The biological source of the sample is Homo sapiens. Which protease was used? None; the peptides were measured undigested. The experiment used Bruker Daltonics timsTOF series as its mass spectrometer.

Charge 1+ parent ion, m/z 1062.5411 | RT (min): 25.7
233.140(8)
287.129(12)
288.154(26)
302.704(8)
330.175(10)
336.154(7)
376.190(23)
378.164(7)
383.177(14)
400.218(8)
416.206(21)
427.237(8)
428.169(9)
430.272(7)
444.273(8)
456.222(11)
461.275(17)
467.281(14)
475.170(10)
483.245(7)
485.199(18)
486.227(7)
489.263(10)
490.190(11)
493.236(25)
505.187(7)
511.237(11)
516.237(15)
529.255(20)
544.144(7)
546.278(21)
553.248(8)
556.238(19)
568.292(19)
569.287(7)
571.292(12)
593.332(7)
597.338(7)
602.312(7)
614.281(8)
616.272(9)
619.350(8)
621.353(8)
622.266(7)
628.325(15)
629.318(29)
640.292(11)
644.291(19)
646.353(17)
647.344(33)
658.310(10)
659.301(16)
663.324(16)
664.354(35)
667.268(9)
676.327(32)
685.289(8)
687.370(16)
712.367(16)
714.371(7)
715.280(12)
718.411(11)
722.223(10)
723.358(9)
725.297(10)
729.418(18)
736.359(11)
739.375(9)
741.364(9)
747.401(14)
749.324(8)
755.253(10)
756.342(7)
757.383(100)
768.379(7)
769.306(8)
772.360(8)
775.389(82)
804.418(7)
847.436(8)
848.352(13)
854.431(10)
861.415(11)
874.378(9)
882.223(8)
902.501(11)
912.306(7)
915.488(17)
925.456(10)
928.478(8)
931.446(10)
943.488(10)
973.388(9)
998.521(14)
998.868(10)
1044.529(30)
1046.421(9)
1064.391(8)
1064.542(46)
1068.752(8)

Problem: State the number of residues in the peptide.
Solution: The peptide is 10 residues long.

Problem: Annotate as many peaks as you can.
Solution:
mz,ion
288.154,y3
416.206,y4
687.370,y7
915.488,y9
376.190,b3
489.263,b4
546.278,b5
647.344,b6
775.389,b7
943.488,b9
629.318,b6-H2O
757.383,b7-H2O
854.431,b8-H2O
925.456,b9-H2O
461.275,a4
619.350,a6
747.401,a7
1044.529,parent-H2O
287.129,int(GTQ)
400.218,int(LGTQ)

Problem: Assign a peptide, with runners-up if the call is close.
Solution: FVELGTQPAT - secure